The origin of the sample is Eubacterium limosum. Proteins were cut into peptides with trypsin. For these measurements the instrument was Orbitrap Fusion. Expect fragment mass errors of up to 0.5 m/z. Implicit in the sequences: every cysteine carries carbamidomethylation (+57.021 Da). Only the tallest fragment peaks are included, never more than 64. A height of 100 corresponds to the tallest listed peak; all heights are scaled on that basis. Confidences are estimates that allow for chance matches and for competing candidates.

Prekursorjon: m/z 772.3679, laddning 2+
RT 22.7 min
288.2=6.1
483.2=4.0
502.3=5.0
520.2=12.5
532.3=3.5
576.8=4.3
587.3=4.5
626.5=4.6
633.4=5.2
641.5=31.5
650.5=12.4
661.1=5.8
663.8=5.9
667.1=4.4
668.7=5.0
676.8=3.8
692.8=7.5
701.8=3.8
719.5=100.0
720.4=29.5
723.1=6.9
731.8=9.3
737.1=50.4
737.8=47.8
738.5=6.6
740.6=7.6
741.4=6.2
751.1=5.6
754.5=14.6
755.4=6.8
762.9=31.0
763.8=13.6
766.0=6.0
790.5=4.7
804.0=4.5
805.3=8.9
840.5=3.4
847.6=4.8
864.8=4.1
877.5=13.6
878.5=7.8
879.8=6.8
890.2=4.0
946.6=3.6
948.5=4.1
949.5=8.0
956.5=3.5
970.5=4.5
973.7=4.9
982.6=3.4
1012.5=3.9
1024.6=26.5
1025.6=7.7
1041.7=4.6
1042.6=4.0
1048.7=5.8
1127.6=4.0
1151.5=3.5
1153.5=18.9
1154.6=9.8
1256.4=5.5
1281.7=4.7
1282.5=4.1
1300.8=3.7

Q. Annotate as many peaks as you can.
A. 288.2 y2; 532.3 y4; 790.5 y6; 877.5 y7; 1024.6 y8; 1153.5 y9; 1281.7 y10; 641.5 y10 2+; 723.1 y11 2+; 520.2 b4; 754.5 b6; 1012.5 b8; 1127.6 b9; 502.3 b4-H2O; 650.5 b5-NH3; 762.9 precursor-H2O 2+; 755.4 b6 iso1; 878.5 y7 iso1; 1025.6 y8 iso1; 1154.6 y9 iso1; 1282.5 y10 iso1

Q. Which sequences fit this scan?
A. VYKEFSEEDEIR
Confidence: 0.99
Other contenders: none in contention

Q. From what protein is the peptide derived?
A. Bh protein (B2M23_06005, A0AAC9QSU2), residues 95 to 106.

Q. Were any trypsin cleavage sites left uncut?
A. Cleavage did not occur after K3; the total is 1.

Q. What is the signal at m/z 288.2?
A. The annotation at m/z 288.2 is y2, which stands for the last 2 residues (IR), charge 1+.

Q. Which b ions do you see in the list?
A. b4, b6, b8 and b9.